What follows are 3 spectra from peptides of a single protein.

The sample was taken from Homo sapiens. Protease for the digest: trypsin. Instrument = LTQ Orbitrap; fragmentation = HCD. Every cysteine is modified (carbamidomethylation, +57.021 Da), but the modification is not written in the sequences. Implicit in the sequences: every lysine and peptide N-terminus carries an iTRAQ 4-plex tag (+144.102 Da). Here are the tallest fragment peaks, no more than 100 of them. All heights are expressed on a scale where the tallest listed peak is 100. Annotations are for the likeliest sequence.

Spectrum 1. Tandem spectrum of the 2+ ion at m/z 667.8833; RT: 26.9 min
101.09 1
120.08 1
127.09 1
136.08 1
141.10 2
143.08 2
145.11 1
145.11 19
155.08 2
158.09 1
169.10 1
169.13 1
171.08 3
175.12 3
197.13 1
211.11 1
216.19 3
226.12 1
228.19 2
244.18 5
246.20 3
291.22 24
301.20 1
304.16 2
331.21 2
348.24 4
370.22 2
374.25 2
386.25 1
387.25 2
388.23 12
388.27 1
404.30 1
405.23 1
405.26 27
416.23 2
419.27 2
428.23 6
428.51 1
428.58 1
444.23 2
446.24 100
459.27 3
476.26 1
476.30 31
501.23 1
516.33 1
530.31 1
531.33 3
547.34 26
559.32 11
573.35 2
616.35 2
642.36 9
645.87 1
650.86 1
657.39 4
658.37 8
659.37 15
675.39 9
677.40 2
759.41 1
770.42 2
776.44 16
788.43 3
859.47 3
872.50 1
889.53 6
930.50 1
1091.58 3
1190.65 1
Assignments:
291.22  y1+
405.26  y2+
476.30  y3+
547.34  y4+
675.39  y5+
776.44  y6+
889.53  y7+
1091.58  y9+
244.18  b1+
331.21  b2+
446.24  b3+
559.32  b4+
788.43  b6+
859.47  b7+
930.50  b8+
387.25  y2-H2O+
388.23  y2-NH3+
459.27  y3-NH3+
530.31  y4-NH3+
658.37  y5-NH3+
759.41  y6-NH3+
872.50  y7-NH3+
428.23  b3-H2O+
642.36  b5-H2O+
770.42  b6-H2O+
216.19  a1+
531.33  a4+
659.37  precursor-NH3++
143.08  AA internal
Possible peptides:
* VSDLTQAANK 0.99

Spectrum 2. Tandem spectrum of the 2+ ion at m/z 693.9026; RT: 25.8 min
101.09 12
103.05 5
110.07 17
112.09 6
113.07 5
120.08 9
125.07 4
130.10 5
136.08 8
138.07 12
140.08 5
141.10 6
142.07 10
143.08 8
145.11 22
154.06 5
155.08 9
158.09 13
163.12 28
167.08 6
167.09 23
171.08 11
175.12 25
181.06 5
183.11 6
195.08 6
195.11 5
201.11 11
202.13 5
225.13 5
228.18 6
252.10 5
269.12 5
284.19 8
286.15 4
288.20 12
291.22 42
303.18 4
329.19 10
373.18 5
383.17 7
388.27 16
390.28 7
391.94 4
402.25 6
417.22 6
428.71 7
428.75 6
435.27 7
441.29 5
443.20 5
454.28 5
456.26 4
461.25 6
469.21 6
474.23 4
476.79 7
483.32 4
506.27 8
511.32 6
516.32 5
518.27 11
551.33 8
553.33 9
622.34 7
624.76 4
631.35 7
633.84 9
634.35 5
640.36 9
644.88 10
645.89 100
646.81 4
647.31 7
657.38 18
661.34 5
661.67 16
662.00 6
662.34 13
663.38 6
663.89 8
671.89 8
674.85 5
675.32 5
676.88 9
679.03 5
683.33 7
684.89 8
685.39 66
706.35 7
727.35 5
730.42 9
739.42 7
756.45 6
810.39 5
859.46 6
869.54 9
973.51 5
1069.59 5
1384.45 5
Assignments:
175.12  y1+
303.18  y2+
417.22  y3+
518.27  y4+
631.35  y5+
730.42  y6+
859.46  y7+
657.38  b4+
756.45  b5+
869.54  b6+
435.27  b6++
158.09  y1-NH3+
286.15  y2-NH3+
511.32  b3-NH3+
640.36  b4-NH3+
739.42  b5-NH3+
476.79  b7-H2O++
684.89  precursor-H2O++
685.39  precursor-NH3++
112.09  imm R-NH3
145.11  whole tag
Possible peptides:
* RQVEVLTNQR 0.99

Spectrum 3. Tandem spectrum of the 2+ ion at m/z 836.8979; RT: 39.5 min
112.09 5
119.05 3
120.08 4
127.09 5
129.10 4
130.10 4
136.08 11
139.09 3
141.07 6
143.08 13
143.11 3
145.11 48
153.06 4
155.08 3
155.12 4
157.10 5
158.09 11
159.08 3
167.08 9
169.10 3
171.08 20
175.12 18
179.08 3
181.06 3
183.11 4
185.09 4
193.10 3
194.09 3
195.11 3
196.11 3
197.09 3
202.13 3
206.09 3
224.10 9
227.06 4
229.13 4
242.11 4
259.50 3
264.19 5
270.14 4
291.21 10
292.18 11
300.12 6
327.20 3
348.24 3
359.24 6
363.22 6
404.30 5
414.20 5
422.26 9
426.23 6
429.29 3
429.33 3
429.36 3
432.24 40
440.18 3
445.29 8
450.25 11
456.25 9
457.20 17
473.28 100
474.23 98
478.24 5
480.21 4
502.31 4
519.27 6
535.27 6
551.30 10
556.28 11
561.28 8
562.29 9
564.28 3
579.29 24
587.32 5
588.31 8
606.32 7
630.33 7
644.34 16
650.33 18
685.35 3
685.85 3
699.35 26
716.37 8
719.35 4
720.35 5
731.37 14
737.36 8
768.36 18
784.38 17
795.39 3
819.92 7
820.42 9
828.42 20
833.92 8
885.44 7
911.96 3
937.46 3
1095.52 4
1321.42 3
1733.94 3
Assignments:
175.12  y1+
359.24  y3+
473.28  y4+
588.31  y5+
716.37  y6+
292.18  b1+
363.22  b2+
450.25  b3+
579.29  b4+
650.33  b5+
737.36  b6+
158.09  y1-NH3+
229.13  y2-NH3+
456.25  y4-NH3+
699.35  y6-NH3+
432.24  b3-H2O+
561.28  b4-H2O+
719.35  b6-H2O+
264.19  a1+
422.26  a3+
551.30  a4+
414.20  DNIA internal
112.09  imm R-NH3
120.08  imm F
136.08  imm Y
Possible peptides:
* FASEASGYQDNIAR 0.99

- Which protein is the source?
  Desmin (DES, P17661).

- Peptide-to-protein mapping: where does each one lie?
  RQVEVLTNQR (164-173), VSDLTQAANK (300-309), FASEASGYQDNIAR (356-369).

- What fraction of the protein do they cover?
  A total of 34 of 470 residues (7%).